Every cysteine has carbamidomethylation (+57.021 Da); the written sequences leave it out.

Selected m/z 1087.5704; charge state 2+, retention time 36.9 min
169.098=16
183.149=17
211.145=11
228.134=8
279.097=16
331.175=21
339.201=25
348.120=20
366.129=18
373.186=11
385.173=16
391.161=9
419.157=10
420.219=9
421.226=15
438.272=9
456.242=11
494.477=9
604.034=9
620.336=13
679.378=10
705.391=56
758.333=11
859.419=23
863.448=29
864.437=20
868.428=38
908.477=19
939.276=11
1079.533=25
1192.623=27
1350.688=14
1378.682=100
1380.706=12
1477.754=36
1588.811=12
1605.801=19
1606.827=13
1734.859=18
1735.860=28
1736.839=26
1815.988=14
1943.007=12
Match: ITGSPIQVGEIDTSAPFQSVK
Certainty: good
Mass error: -0.2 ppm; Matched intensity: 55%; Bonds covered: 9 of 20; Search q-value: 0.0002; Measured neutral mass: 2173.126 Da
Peak assignments: 169.098 [int(AP)], 183.149 [int(PI-CO)], 211.145 [int(PI)], 228.134 [int(QV)], 339.201 [int(PIQ)], 373.186 [int(PFQ)], 438.272 [int(PIQV)], 456.242 [b5], 679.378 [b7-H2O], 705.391 [y6], 863.448 [y8], 908.477 [y17 2+], 1079.533 [y10], 1192.623 [y11], 1378.682 [y13], 1380.706 [b14-H2O], 1477.754 [y14], 1588.811 [y15-NH3], 1605.801 [y15], 1943.007 [y19-NH3]

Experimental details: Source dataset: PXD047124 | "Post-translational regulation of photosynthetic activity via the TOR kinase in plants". The biological material was derived from Nicotiana benthamiana. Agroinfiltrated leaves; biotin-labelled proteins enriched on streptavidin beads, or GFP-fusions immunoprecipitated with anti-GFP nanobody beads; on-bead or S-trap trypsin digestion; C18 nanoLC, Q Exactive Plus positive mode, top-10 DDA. Conditions of this sample: material: leaf; treatment: biotin labelling; extract: streptavidin enrichment of biotinylated proteins. Protease: trypsin. Fragmentation technique: HCD.